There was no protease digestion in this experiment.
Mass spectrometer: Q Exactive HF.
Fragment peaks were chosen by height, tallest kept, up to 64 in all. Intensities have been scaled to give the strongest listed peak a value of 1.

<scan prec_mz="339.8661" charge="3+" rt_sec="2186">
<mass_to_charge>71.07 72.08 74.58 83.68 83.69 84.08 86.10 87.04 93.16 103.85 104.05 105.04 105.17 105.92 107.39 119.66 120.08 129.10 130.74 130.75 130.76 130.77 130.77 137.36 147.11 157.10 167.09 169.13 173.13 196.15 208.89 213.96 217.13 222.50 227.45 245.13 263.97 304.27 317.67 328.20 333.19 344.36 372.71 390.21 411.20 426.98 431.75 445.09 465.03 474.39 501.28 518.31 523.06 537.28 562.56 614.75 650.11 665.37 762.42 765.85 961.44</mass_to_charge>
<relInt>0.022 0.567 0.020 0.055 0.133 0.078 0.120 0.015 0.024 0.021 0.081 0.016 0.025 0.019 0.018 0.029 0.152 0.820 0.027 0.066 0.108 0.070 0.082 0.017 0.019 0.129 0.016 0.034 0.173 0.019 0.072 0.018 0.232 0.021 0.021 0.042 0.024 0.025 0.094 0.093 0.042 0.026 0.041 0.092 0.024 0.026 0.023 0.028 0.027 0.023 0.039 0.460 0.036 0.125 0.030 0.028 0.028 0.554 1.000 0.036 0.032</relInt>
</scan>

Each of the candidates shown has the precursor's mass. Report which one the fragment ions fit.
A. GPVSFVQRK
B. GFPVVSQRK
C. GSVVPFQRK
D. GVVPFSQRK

Option D. Matched b and y ions: 1 for A, 2 for B, 1 for C and 6 for D.

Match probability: 99%
Peak identities:
immonium V	72.08
immonium K-NH3	84.08
immonium F	120.08
a2	129.10
y1	147.11
b2	157.10
internal PF-CO	217.13
internal PF	245.13
y5 2+	333.19
y6-H2O 2+	372.71
y4-NH3	501.28
y4	518.31
y5	665.37
y6	762.42